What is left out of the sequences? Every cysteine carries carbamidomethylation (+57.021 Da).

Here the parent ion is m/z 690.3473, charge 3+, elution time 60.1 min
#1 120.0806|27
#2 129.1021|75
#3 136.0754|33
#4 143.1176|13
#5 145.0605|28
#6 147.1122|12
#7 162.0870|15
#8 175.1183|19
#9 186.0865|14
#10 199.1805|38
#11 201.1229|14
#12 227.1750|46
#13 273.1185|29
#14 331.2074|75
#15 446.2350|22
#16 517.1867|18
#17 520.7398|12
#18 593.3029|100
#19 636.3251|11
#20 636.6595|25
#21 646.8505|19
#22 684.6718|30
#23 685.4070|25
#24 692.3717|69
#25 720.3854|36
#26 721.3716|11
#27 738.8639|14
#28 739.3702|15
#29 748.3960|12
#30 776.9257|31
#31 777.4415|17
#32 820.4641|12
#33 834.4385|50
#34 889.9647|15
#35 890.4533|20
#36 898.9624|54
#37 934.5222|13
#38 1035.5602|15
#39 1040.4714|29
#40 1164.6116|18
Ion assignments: {"120.0806": "imm F", "145.0605": "b2", "175.1183": "y1", "186.0865": "int GQ", "273.1185": "b3", "331.2074": "y3", "446.2350": "y4", "517.1867": "b5", "593.3029": "y5", "646.8505": "y11++", "684.6718": "precursor-NH3+++", "692.3717": "y6", "720.3854": "y12++", "738.8639": "b13++", "739.3702": "b13++ M+1", "776.9257": "y13++", "820.4641": "y7", "834.4385": "y14++", "889.9647": "y15-H2O++", "890.4533": "y15-NH3++", "898.9624": "y15++", "1035.5602": "y9"}
Assignment: SGQEDIFKETNKVFDVGR, probability 99%
Modified residues: none
Chemical formula: C90H141N25O31
Precursor error: -1.2 ppm
Bonds covered: 13 of 17
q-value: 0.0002
Precursor neutral mass: 2068.020 Da
Residues the ladder does not order: S1-G2, K8-E9, T10-N11, V16-G17

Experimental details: Proteins were proteolysed with trypsin. How were the ions fragmented? By HCD.